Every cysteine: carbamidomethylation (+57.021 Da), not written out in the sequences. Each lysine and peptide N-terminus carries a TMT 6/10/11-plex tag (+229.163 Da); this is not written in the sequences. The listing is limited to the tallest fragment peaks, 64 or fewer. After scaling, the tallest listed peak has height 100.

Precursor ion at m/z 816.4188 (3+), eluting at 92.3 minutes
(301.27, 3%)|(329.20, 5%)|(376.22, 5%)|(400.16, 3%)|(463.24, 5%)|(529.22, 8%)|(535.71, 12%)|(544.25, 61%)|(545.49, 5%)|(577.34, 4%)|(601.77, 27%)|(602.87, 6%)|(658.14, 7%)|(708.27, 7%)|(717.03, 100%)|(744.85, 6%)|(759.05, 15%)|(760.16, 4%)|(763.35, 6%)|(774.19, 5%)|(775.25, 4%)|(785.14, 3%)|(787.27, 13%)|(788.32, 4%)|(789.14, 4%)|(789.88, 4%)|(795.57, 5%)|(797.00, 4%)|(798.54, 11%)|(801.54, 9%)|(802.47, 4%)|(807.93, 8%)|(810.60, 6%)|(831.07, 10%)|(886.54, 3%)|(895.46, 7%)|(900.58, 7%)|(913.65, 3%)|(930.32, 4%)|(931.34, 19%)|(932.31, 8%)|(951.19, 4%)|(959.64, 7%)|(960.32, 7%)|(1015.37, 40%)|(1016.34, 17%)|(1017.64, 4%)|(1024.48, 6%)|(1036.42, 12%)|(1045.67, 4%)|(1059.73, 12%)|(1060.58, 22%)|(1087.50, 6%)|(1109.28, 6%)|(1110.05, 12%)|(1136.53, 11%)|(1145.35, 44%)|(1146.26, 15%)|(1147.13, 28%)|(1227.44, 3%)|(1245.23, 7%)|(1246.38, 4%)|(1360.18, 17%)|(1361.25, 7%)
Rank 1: VAEEELDTEDRPAWNSK
Certainty: 0.99
Formula: C100[13C]8H169N25[15N]2O37
Precursor error: -1.5 ppm
Bond coverage: 14 of 16
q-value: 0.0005
Protein: Sodium-dependent neutral amino acid transporter SLC6A17 (Slc6a17, Q8BJI1)
Residues: 50-66
Protein's organism: Mus musculus
Measured neutral mass: 2446.235 Da
Residues the ladder does not order: T8-E9, P12-A13
Fragment assignments:
(301.27, 3%) (?)|(329.20, 5%) (b1)|(376.22, 5%) (y1)|(400.16, 3%) (b2)|(463.24, 5%) (y2)|(529.22, 8%) (b3)|(535.71, 12%) (?)|(544.25, 61%) (y7^2+)|(545.49, 5%) (?)|(577.34, 4%) (y3)|(601.77, 27%) (y8^2+)|(602.87, 6%) (?)|(658.14, 7%) (?)|(708.27, 7%) (?)|(717.03, 100%) (y10^2+)|(744.85, 6%) (?)|(759.05, 15%) (b11^2+)|(760.16, 4%) (?)|(763.35, 6%) (y4)|(774.19, 5%) (y11^2+)|(775.25, 4%) (?)|(785.14, 3%) (?)|(787.27, 13%) (b5)|(788.32, 4%) (b5 13C)|(789.14, 4%) (?)|(789.88, 4%) (?)|(795.57, 5%) (?)|(797.00, 4%) (?)|(798.54, 11%) (b12-18^2+)|(801.54, 9%) (?)|(802.47, 4%) (?)|(807.93, 8%) (?)|(810.60, 6%) (?)|(831.07, 10%) (y12^2+)|(886.54, 3%) (?)|(895.46, 7%) (y13^2+)|(900.58, 7%) (?)|(913.65, 3%) (?)|(930.32, 4%) (?)|(931.34, 19%) (y6)|(932.31, 8%) (y6 13C)|(951.19, 4%) (?)|(959.64, 7%) (?)|(960.32, 7%) (?)|(1015.37, 40%) (b7)|(1016.34, 17%) (b7 13C)|(1017.64, 4%) (?)|(1024.48, 6%) (y15^2+)|(1036.42, 12%) (b16^2+)|(1045.67, 4%) (?)|(1059.73, 12%) (y16^2+)|(1060.58, 22%) (?)|(1087.50, 6%) (y7)|(1109.28, 6%) (?)|(1110.05, 12%) (?)|(1136.53, 11%) (?)|(1145.35, 44%) (?)|(1146.26, 15%) (?)|(1147.13, 28%) (?)|(1227.44, 3%) (b9-18)|(1245.23, 7%) (?)|(1246.38, 4%) (?)|(1360.18, 17%) (?)|(1361.25, 7%) (?)

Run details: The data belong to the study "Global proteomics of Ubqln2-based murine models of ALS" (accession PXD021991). The study's record names Homo sapiens and Mus musculus. Experimental condition: material: hippocampus; tmt channels: Ubqln2 knockout and wild type littermates mixed; method: TMT10-plex SPS-MS3, Orbitrap Fusion; fraction: 7. The protease here was trypsin. Fragmentation used: CID. Expect fragment mass errors of up to 0.5 m/z.